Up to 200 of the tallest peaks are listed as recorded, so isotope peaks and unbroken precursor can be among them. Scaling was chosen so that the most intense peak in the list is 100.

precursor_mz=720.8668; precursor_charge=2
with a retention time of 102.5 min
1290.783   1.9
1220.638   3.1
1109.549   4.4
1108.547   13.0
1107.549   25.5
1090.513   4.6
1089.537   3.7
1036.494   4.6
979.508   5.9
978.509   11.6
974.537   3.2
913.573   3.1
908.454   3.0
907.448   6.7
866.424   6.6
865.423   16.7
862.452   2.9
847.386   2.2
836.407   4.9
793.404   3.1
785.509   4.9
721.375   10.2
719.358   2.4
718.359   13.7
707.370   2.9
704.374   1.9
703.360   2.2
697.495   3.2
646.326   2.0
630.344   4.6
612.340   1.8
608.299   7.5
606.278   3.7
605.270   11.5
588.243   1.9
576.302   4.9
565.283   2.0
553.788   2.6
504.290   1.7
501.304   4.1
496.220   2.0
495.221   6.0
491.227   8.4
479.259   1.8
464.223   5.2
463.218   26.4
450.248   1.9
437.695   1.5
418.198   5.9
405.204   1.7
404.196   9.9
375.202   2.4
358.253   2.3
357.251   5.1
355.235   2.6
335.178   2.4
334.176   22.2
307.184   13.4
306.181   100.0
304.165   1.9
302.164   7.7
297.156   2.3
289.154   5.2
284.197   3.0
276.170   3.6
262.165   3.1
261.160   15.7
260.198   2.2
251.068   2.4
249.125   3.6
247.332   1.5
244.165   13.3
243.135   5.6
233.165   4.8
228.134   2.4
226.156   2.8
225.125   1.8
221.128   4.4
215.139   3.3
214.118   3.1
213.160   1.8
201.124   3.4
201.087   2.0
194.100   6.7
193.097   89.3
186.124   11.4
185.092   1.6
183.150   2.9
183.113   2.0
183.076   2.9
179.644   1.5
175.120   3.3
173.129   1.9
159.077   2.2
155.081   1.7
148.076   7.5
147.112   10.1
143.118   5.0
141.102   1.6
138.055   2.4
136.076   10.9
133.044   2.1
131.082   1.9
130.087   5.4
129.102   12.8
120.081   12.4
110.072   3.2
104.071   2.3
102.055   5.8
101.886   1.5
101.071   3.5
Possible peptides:
1) [Carbamidomethyl]-YIELFLNSC[Carbamidomethyl]PK 85%
PTMs: carbamidomethylation on the N-terminus and carbamidomethylation on C9 | Formula: C66H101N15O19S | Calculated mass: 1439.7119 Da | Backbone bonds with an ion: 10 of 10 | Taxon: Homo sapiens
Interpreted peaks:
| m/z | ion |
|---|---|
| 306.181 | a2 |
| 193.097 | a1 |
| 463.218 | b3 |
| 1107.549 | y9 |
| 334.176 | b2 |
| 865.423 | y7 |
| 261.160 | internal LF |
| 718.359 | y6 |
| 307.184 | a2+i |
| 244.165 | y2 |
| 1108.547 | y9+i |
| 129.102 | y1-H2O |
| 120.081 | immonium F |
| 978.509 | y8 |
| 605.270 | y5 |
| 136.076 | immonium Y |
| 147.112 | y1 |
| 404.196 | y3 |
| 491.227 | y4 |
| 194.100 | a1+i |
| 866.424 | y7+i |
| 979.508 | y8+i |
| 102.055 | immonium E |
| 243.135 | internal IE |
| 130.087 | y1-NH3 |
| 464.223 | b3+i |
| 576.302 | b4 |
| 233.165 | internal LF-CO |
| 1090.513 | y9-NH3 |
| 1109.549 | y9+2i |
| 606.278 | y5+i |
| 1089.537 | y9-H2O |
| 215.139 | internal IE-CO |
| 262.165 | internal LF+i |
| 1220.638 | y10 |
| 226.156 | y2-H2O |
| 719.358 | y6+i |
| 375.202 | internal FLN |
| 228.134 | internal LN |
| 335.178 | b2+i |
| 133.044 | immonium C(cam) |
| 588.243 | y5-NH3 |
| 225.125 | internal IE-H2O |

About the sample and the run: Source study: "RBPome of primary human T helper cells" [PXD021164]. Sample source (organism): Homo sapiens. The digestion used trypsin. MS/MS on Q Exactive HF, fragmentation by HCD.